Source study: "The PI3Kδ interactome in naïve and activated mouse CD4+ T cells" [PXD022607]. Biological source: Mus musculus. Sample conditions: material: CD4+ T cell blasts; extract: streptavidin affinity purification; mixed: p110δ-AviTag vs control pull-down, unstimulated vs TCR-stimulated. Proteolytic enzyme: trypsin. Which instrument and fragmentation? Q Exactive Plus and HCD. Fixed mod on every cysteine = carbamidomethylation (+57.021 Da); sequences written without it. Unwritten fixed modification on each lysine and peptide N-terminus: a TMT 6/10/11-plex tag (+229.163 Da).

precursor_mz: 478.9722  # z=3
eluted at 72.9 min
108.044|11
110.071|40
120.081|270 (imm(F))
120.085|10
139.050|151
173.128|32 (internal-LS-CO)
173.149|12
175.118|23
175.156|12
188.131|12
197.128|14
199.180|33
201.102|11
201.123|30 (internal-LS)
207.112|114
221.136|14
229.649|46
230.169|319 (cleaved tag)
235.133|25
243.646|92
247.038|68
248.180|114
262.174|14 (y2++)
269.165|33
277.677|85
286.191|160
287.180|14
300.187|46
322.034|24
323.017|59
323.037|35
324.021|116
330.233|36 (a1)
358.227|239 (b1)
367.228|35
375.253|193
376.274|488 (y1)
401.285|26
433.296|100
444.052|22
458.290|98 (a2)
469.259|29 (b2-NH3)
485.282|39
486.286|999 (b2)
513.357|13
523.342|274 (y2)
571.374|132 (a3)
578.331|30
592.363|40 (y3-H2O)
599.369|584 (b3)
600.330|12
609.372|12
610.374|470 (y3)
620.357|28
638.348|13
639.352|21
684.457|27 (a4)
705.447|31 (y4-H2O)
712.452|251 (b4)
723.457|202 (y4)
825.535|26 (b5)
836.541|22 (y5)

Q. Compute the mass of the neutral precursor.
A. (m/z − 1.00728) × 3 = 1433.895 Da.

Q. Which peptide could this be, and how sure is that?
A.
- QQILLSFK: 99%

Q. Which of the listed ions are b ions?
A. b1, b2, b3, b4 and b5.